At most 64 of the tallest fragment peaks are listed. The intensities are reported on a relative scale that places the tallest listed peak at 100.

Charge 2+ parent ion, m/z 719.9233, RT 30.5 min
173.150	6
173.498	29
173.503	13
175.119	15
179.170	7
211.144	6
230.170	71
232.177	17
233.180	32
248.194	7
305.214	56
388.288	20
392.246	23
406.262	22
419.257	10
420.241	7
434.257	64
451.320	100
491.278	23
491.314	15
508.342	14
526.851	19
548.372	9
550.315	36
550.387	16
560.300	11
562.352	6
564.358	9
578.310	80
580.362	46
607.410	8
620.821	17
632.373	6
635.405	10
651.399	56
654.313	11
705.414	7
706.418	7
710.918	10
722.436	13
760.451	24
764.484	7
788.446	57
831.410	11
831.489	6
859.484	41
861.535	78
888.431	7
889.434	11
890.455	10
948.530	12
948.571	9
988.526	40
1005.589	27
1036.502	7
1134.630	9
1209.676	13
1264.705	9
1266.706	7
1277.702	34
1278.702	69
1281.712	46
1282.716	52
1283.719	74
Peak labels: {"451.320": "y1", "578.310": "b3", "861.535": "y5", "434.257": "b1", "788.446": "b5", "651.399": "y3", "305.214": "cleaved tag", "580.362": "y2", "859.484": "b6", "988.526": "b7", "550.315": "a3", "1005.589": "y7", "760.451": "a5", "491.278": "b2", "406.262": "a1", "560.300": "b3-H2O", "710.918": "parent-H2O²⁺", "948.571": "y6", "764.484": "y4", "211.144": "internal PL", "831.489": "a6", "562.352": "y2-H2O"}
First choice: (+304.21)-EGSPLAEK(+304.21) (confidence 0.99)
Theoretical neutral mass: 1437.8324 Da; Matched intensity: 51%; Bonds covered: 7 of 7; Order not shown by the fragments: none

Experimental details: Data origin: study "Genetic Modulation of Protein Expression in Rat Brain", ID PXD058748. Material from Rattus norvegicus was analysed. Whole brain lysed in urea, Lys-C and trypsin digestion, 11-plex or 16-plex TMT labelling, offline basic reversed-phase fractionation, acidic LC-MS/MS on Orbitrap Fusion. Conditions of this sample: material: whole brain. Digestion protease: trypsin. Run on Orbitrap Fusion, fragmented with HCD.